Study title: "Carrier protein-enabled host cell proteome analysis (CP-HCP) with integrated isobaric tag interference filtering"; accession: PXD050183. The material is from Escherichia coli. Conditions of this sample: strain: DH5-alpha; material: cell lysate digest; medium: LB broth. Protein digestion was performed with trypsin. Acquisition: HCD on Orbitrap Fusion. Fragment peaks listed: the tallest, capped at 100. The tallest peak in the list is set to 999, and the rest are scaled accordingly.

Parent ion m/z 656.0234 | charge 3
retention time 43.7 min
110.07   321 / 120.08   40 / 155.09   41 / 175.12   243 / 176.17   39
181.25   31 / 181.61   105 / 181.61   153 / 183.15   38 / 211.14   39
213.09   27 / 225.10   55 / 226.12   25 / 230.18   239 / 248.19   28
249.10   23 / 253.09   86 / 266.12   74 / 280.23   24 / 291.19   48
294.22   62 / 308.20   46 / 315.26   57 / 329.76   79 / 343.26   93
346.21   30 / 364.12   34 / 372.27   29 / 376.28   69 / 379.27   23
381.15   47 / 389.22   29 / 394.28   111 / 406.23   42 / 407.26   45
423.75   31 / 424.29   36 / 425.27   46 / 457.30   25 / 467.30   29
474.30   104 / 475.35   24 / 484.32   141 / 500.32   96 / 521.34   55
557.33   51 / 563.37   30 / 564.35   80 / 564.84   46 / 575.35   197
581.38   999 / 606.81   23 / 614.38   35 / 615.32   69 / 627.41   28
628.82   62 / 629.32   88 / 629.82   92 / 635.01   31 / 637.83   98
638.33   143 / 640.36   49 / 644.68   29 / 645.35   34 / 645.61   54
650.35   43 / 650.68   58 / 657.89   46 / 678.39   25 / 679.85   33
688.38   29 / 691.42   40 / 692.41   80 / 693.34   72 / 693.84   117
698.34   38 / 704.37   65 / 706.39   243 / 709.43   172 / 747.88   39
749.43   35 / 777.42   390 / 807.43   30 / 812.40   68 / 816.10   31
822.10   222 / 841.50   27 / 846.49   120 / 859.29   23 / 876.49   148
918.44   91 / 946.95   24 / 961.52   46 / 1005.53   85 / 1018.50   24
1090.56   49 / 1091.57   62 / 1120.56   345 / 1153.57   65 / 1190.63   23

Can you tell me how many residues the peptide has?
The peptide has 15 residues.

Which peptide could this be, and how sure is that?
[TMT6plex]-IMTMAVEDHQPPLVR
Chance of being right: 99%

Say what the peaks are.
H immonium (110.07), y1 (175.12), int PL-CO (183.15), int PL (211.14), int DH-CO (225.10), int QP (226.12), int DH (253.09), int HQ (266.12), y5++ (291.19), int PPL (308.20), a1 (315.26), b1 (343.26), int DHQ (381.15), int PPLV (407.26), y7++ (423.75), y4-NH3 (467.30), b2 (474.30), y4 (484.32), b3-H2O (557.33), y5-NH3 (564.35), b3 (575.35), y5 (581.38), b9++ (629.32), b9++ iso1 (629.82), prec-NH3+++ (650.35), prec-NH3+++ iso1 (650.68), a4 (678.39), b4-H2O (688.38), y6-NH3 (692.41), b10++ (693.34), b10++ iso1 (693.84), b4 (706.39), y6 (709.43), b5 (777.42), y14++ (812.40), y7 (846.49), b6 (876.49), y8 (961.52), b7 (1005.53), y9 (1090.56), y9 iso1 (1091.57), b8 (1120.56)

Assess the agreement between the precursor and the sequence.
+5.3 ppm, based on a calculated m/z of 656.0199.

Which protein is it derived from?
GTPase Der (der, P0A6P6), residues 387 to 401.